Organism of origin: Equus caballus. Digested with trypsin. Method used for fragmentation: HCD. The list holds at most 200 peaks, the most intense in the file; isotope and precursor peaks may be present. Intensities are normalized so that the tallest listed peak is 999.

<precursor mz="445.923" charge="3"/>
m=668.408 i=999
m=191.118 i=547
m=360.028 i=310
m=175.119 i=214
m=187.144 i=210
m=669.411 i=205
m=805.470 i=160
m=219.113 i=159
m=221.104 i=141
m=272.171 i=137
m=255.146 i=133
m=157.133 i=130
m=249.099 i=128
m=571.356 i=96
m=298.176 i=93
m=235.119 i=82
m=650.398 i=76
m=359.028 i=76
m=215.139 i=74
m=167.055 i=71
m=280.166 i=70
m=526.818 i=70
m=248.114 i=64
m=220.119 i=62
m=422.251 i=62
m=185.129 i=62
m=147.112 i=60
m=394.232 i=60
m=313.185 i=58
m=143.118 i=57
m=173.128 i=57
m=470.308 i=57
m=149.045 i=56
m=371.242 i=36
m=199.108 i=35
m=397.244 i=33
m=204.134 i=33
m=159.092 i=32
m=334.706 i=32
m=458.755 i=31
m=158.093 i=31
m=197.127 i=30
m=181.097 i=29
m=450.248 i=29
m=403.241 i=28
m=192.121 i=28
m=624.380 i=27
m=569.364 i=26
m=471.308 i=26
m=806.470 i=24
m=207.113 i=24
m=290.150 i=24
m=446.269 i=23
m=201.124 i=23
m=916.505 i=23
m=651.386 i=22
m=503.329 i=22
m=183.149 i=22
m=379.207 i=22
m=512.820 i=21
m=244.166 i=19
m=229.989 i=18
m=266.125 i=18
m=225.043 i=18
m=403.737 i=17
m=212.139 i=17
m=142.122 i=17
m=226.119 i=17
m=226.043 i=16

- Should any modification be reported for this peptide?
  No modifications to list.

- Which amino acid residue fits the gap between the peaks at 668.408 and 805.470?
  Peak-to-peak difference 137.062; matches histidine (H), residue mass 137.059.

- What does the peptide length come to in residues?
  The peptide is 12 residues long.

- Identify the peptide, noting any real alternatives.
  {"AFALQHPTVVPR": "99%"}

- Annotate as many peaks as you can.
  668.408 is y(6)+ | 191.118 is a(2)+ | 175.119 is y(1)+ | 669.411 is y(6)+ 13C | 805.470 is y(7)+ | 219.113 is b(2)+ | 272.171 is y(2)+ | 255.146 is y(2)-NH3+ | 157.133 is int AL-CO | 571.356 is y(5)+ | 298.176 is int PTV | 235.119 is int HP | 650.398 is y(6)-H2O+ | 280.166 is int PTV-H2O | 185.129 is int AL | 394.232 is y(7)-H2O++ | 313.185 is int ALQ | 173.128 is int TV-CO | 470.308 is y(4)+ | 371.242 is y(3)+ | 199.108 is int PT | 397.244 is int PTVV | 334.706 is y(6)++ | 458.755 is y(8)-NH3++ | 158.093 is y(1)-NH3+ | 197.127 is int VP | 181.097 is int PT-H2O | 450.248 is int ALQH | 192.121 is a(2)+ 13C | 471.308 is y(4)+ 13C | 806.470 is y(7)+ 13C | 290.150 is b(3)+ | 201.124 is int TV | 916.505 is y(8)-NH3+ | 651.386 is y(6)-NH3+ | 379.207 is int LQH | 266.125 is int QH